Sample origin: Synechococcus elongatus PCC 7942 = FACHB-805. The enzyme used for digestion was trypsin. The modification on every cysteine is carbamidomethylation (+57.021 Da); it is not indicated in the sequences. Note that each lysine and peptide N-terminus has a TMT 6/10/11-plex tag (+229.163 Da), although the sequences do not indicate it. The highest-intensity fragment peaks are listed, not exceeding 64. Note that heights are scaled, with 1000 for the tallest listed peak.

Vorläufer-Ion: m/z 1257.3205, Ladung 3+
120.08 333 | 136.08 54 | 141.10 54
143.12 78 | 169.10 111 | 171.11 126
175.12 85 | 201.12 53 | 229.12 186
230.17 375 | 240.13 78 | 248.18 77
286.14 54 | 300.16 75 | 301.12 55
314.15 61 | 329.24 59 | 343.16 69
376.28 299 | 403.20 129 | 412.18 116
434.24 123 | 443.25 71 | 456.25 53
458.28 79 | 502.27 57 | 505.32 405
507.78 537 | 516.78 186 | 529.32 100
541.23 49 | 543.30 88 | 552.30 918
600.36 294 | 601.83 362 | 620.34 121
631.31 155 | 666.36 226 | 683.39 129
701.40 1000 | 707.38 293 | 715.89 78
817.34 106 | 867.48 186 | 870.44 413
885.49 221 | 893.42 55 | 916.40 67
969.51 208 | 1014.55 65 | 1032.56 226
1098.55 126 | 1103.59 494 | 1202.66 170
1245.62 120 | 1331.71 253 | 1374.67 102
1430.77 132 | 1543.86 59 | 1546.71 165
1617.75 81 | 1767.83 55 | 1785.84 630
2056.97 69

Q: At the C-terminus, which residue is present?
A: Lysine, K.

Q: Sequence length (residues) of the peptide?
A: A total of 32 residues.

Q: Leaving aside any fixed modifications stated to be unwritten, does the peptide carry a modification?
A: None.

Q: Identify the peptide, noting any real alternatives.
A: VEAATPSFAVEVLGLGDVPAAGDEFEVYSDEK
Posterior probability: 90%
Other candidates: none in contention

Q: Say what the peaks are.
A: y(1) 376.28 | y(2) 505.32 | y(3) 620.34 | y(4) 707.38 | y(5) 870.44 | y(6) 969.51 | y(7) 1098.55 | y(8) 1245.62 | y(9) 1374.67 | y(11) 1546.71 | y(12) 1617.75 | y(14) 1785.84 | y(14)^2 893.42 | y(17) 2056.97 | b(1) 329.24 | b(2) 458.28 | b(3) 529.32 | b(4) 600.36 | b(5) 701.40 | b(7) 885.49 | b(8) 1032.56 | b(9) 1103.59 | b(10) 1202.66 | b(11) 1331.71 | b(12) 1430.77 | b(13) 1543.86 | y(14)-H2O 1767.83 | b(5)-H2O 683.39 | b(7)-H2O 867.48 | b(8)-H2O 1014.55 | int PA-CO 141.10 | int AV-CO 143.12 | int PA 169.10 | int AV 171.11 | int VE-CO 201.12 | int VE 229.12 | int PAA 240.13 | int TPS 286.14 | int AVE 300.16 | int GLGD 343.16 | int PSFA 403.20 | int PAAGD 412.18 | int PSFAV 502.27 | int PAAGDE 541.23 | int PSFAVE 631.31 | imm F 120.08 | imm Y 136.08 | whole tag 230.17

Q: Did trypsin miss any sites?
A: There are none.